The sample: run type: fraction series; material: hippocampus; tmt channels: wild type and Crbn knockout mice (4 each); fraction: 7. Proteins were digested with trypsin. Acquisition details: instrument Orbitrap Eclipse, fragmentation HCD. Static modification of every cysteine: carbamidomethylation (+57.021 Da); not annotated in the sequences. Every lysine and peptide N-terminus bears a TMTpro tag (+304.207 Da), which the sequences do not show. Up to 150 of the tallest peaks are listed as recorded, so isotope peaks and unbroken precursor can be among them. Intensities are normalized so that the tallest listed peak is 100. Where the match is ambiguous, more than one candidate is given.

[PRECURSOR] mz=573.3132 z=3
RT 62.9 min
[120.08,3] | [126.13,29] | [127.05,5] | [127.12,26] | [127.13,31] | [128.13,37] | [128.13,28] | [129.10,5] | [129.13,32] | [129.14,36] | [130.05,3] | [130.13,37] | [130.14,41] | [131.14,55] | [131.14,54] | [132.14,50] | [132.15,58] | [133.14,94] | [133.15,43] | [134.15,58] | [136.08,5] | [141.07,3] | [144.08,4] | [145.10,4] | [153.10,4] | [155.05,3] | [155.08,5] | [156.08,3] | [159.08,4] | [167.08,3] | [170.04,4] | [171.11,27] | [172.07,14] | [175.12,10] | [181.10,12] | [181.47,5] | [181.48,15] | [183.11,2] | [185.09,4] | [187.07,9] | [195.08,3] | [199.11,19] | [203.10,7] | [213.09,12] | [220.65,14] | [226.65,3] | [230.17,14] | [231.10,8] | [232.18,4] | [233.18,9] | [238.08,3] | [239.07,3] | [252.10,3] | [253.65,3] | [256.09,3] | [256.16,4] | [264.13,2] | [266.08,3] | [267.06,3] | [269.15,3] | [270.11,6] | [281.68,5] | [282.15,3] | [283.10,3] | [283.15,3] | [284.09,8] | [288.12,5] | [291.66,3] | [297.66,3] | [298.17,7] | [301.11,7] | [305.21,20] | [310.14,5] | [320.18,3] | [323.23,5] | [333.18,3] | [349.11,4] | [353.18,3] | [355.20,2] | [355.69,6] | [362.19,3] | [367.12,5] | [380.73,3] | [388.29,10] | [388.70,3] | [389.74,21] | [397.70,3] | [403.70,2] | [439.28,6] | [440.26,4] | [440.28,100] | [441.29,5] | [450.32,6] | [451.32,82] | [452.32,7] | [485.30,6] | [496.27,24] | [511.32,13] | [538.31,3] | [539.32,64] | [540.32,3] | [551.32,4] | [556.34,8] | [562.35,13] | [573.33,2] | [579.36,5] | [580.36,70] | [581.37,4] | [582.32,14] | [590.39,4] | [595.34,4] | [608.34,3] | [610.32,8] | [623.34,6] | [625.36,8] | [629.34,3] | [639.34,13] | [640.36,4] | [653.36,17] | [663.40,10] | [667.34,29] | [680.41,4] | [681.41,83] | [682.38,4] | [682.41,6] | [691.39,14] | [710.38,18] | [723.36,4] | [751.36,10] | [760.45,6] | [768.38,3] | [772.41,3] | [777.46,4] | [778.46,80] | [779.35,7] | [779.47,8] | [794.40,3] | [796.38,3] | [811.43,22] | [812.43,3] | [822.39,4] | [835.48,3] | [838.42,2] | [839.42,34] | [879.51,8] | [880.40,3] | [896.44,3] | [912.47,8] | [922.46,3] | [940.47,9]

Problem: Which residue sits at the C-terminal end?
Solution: Residue: lysine (K).

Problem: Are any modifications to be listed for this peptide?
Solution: No reportable modification.

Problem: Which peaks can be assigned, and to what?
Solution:
126.13: reporter ion
127.12: reporter ion
127.13: reporter ion
128.13: reporter ion
128.13: reporter ion
129.13: reporter ion
129.14: reporter ion
130.13: reporter ion
130.14: reporter ion
131.14: reporter ion
131.14: reporter ion
132.14: reporter ion
132.15: reporter ion
133.14: reporter ion
133.15: reporter ion
134.15: reporter ion
136.08: Y immonium
144.08: int NG-CO
159.08: int GE-CO
171.11: int TP-CO
172.07: int NG
181.10: int TP-H2O
187.07: int GE
199.11: int TP
203.10: int ET-CO
213.09: int ET-H2O
231.10: int ET
270.11: int GET-H2O
281.68: y2-H2O(2+)
283.10: int NGE-H2O
288.12: int GET
301.11: int NGE
305.21: intact tag
380.73: y4-H2O(2+)
389.74: y4(2+)
440.26: y5(2+)
451.32: y1
452.32: y1+i
511.32: a2
539.32: b2
540.32: b2+i
562.35: y2-H2O
580.36: y2
581.37: y2+i
625.36: a3
653.36: b3
663.40: y3-H2O
681.41: y3
682.38: a4
682.41: y3+i
710.38: b4
760.45: y4-H2O
778.46: y4
779.47: y4+i
811.43: a5
812.43: a5+i
822.39: b5-NH3
839.42: b5
879.51: y5
912.47: a6
922.46: b6-H2O
940.47: b6

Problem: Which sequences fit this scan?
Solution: {"AYNGETPTEK": "very high"}